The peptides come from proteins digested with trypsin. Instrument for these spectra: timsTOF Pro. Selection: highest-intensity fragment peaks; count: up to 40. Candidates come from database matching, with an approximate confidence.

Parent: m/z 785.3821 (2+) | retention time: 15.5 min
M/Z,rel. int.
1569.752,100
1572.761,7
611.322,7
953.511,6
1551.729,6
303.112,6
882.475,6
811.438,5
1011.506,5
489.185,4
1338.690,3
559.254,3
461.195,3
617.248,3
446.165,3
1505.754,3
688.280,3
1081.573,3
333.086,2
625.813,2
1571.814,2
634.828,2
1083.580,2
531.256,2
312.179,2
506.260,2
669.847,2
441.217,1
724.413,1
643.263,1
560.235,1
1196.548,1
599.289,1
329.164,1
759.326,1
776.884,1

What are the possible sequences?
1. C(+57.02)AAWQAASLGIEHR - secure

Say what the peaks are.
303.112: b3
312.179: y2
441.217: y3
461.195: a4
489.185: b4
611.322: y5
617.248: b5
625.813: y11-NH3++
669.847: y12++
688.280: b6
724.413: y6
759.326: b7
811.438: y7
882.475: y8
953.511: y9
1081.573: y10
1338.690: y12
1569.752: parent

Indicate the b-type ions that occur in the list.
b3, b4, b5, b6 and b7.

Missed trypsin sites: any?
None were missed.

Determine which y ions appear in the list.
y2, y3, y5, y6, y7, y8, y9, y10 and y12.

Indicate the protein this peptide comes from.
7-cyano-7-deazaguanine synthase (queC, B2UN88), residues 48 to 61.